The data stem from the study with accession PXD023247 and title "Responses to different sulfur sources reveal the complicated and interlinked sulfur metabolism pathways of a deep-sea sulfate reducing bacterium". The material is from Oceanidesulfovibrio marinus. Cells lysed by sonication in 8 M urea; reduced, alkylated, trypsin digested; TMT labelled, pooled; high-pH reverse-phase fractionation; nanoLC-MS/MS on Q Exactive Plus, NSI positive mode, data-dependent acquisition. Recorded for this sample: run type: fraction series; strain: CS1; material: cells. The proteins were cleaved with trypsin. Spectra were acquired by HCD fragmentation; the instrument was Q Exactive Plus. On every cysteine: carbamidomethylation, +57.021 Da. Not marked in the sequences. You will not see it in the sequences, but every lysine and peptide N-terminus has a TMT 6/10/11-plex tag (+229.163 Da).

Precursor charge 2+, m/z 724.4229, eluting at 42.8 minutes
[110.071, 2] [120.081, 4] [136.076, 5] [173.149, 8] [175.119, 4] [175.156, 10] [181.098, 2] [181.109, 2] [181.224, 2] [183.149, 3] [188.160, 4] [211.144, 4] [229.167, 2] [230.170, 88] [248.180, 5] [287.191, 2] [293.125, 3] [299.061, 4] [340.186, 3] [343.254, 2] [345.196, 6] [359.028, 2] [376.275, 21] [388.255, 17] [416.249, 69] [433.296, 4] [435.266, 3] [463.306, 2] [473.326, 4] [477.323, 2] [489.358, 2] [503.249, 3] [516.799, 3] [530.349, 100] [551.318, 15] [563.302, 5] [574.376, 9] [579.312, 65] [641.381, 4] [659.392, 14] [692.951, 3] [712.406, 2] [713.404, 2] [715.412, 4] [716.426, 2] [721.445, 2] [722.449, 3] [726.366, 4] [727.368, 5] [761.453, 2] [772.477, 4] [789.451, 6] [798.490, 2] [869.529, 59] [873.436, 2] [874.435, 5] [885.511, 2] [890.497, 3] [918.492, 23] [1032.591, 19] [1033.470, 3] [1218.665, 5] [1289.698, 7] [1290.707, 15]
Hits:
* WYPLEPGK, confident
Modified residues: only the fixed ones | Molecular formula: C65[13C]8H108N12[15N]2O16 | Calculated mass: 1446.8277 Da | Matched intensity: 78% | Neutral mass: 1446.831 Da | Order not fixed by the main ion series: none
Peak identities: {"136.076": "imm. Y", "183.149": "PL-CO internal", "211.144": "PL internal", "230.170": "whole tag", "340.186": "PLE internal", "376.275": "y1", "388.255": "a1", "416.249": "b1", "433.296": "y2", "435.266": "y6++", "503.249": "YPLE internal", "516.799": "y7++", "530.349": "y3", "551.318": "a2", "579.312": "b2", "641.381": "y4-H2O", "659.392": "y4", "715.412": "p-H2O++", "761.453": "a4", "772.477": "y5", "789.451": "b4", "869.529": "y6", "890.497": "a5", "918.492": "b5", "1032.591": "y7"}